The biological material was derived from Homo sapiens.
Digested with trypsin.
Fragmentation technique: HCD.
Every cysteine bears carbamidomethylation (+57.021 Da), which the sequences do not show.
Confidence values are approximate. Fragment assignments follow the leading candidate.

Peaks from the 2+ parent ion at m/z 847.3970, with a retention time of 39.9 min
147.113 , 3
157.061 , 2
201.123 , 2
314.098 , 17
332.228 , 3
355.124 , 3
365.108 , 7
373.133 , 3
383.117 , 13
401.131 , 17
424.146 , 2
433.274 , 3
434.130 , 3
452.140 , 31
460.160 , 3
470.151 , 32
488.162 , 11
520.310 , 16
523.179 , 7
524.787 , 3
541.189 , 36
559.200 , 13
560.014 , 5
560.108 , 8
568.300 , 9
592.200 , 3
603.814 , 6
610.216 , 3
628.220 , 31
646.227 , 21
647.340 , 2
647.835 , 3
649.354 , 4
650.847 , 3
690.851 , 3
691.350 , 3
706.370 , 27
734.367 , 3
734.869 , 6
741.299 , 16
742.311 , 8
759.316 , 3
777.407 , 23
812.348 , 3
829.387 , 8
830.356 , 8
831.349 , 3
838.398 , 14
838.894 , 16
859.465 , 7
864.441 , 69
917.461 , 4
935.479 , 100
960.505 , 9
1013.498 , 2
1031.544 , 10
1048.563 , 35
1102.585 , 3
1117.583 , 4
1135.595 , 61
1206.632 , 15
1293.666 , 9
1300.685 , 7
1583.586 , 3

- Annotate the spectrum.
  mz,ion
147.113,y1
332.228,y3
433.274,y4
520.310,y5
649.354,y6
706.370,y7
777.407,y8
864.441,y9
935.479,y10
1048.563,y11
524.787,y11 2+
1135.595,y12
568.300,y12 2+
1206.632,y13
603.814,y13 2+
1293.666,y14
647.340,y14 2+
690.851,y15 2+
734.367,y16 2+
314.098,b3
401.131,b4
488.162,b5
559.200,b6
646.227,b7
759.316,b8
830.356,b9
917.461,y10-H2O
1031.544,y11-NH3
1117.583,y12-H2O
383.117,b4-H2O
470.151,b5-H2O
541.189,b6-H2O
628.220,b7-H2O
741.299,b8-H2O
812.348,b9-H2O
373.133,a4
838.398,parent-H2O 2+
201.123,internal SL
691.350,y15 2+ iso1
838.894,parent-H2O 2+ iso1

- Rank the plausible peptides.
  (pyro)-QDSSSASLASAGESTGKK
Certainty: high, 99%

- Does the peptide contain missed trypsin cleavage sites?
  1, after K17.

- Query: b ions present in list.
  b3, b4, b5, b6, b7, b8 and b9.

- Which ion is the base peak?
  The peak at m/z 935.479 belongs to y10, i.e. the last 10 residues (ASAGESTGKK), charge 1+.

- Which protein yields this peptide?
  NK-tumor recognition protein (NKTR, P30414), residues 1194 to 1211.